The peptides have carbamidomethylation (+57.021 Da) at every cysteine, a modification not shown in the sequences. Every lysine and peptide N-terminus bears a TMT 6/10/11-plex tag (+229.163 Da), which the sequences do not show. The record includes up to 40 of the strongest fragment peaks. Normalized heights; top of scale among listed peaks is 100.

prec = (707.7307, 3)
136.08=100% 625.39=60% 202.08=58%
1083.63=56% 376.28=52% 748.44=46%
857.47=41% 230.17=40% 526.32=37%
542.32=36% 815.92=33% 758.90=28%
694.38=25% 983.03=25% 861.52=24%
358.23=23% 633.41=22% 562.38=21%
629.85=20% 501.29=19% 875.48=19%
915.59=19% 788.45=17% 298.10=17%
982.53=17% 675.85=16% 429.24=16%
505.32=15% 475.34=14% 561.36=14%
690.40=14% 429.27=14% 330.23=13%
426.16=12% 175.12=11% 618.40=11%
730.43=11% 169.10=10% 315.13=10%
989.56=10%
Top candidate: GAPAVYSYPEVQ[+0.9840]KPR
Certainty: probable
PTMs: deamidation on Q12
Backbone bonds with an ion: 8 of 14
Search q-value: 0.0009
Ions assigned:
  136.08 imm. Y
  169.10 internal AP
  175.12 y1
  230.17 tag ion
  330.23 a2
  358.23 b2
  429.27 y5^2
  526.32 b4
  542.32 y7^2
  625.39 b5
  788.45 b6
  857.47 b7-H2O
  875.48 b7
  1083.63 y7

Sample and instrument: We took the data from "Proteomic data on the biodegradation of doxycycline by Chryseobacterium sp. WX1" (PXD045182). Species sampled: Chryseobacterium sp. P567. Sample details: strain: WX1; material: cells; time: 24 h; medium: doxycycline degradation medium. Digestion: trypsin. These are HCD spectra acquired on Orbitrap Exploris 480.